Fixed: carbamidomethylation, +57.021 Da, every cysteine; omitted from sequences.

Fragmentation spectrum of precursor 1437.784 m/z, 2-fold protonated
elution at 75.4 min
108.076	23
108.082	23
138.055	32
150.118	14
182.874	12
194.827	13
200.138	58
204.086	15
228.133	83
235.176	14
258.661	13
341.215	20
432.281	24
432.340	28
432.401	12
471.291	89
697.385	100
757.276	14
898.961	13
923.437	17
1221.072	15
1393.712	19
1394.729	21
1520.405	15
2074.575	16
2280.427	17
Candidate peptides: {"NLISPDLGVVFLNVPENLKDPEPNIK": "60%"}
Assigned peaks:
108.076	23 <unassigned>
108.082	23 <unassigned>
138.055	32 <unassigned>
150.118	14 <unassigned>
182.874	12 <unassigned>
194.827	13 <unassigned>
200.138	58 <a2>
204.086	15 <unassigned>
228.133	83 <b2>
235.176	14 <unassigned>
258.661	13 <unassigned>
341.215	20 <b3>
432.281	24 <unassigned>
432.340	28 <unassigned>
432.401	12 <unassigned>
471.291	89 <y4>
697.385	100 <y6>
757.276	14 <unassigned>
898.961	13 <unassigned>
923.437	17 <unassigned>
1221.072	15 <unassigned>
1393.712	19 <y12>
1394.729	21 <unassigned>
1520.405	15 <unassigned>
2074.575	16 <unassigned>
2280.427	17 <unassigned>

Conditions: The sample was taken from Mus musculus. The proteins were cleaved with trypsin. Source instrument: Q Exactive.